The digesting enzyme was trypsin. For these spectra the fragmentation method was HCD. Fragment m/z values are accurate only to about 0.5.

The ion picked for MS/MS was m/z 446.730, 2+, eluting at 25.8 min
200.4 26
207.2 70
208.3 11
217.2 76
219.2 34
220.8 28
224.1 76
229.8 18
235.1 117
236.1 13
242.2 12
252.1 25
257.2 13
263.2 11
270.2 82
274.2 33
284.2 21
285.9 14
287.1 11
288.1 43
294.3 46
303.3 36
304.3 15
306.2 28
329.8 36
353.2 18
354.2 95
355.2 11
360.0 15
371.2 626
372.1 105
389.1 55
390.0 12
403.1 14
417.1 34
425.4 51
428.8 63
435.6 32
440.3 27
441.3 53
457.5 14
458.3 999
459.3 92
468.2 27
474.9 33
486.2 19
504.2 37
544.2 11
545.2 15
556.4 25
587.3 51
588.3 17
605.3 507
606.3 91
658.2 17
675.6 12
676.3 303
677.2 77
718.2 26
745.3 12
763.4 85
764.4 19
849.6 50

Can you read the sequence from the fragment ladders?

Precursor: m/z 446.730; charge: 2+; neutral mass: 891.445 Da.

y series, reading in from the C-terminus, initial value water plus a proton (19.018):
y2 274.2: +255.2 = possibly R + V (order not shown)
y3 371.2: +97.0 = P
y4 458.3: +87.1 = S
y5 605.3: +147.0 = F
y6 676.3: +71.0 = A
y7 763.4: +87.1 = S
Intact peptide (MH+) less the final y ion: 129.1 = E

b series (read from the N-terminus; start 1.007, a proton):
b2 217.2: +216.2 = possibly D + T, or E + S (order not shown)
b3 288.1: +70.9 = A
b? 718.2: +430.1 = a stretch of undetermined residues
Going from the last b ion to the whole peptide (MH+ minus water): 156.2 = R

Between the cleavages of b 718.2 and y 274.2, by the precursor mass: 98.9 = V

The match is the peptide ESAFSPVR. Its calculated mass is 891.445 Da.

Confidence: secure, 99%
Fragment assignments: 217.2 -> b2, 274.2 -> y2, 288.1 -> b3, 303.3 -> y5²⁺, 354.2 -> y3-NH3, 355.2 -> y3-NH3 iso1, 371.2 -> y3, 372.1 -> y3 iso1, 417.1 -> b4-H2O, 440.3 -> y4-H2O, 441.3 -> y4-NH3, 458.3 -> y4, 459.3 -> y4 iso1, 504.2 -> b5-H2O, 587.3 -> y5-H2O, 605.3 -> y5, 606.3 -> y5 iso1, 676.3 -> y6, 677.2 -> y6 iso1, 718.2 -> b7, 763.4 -> y7, 764.4 -> y7 iso1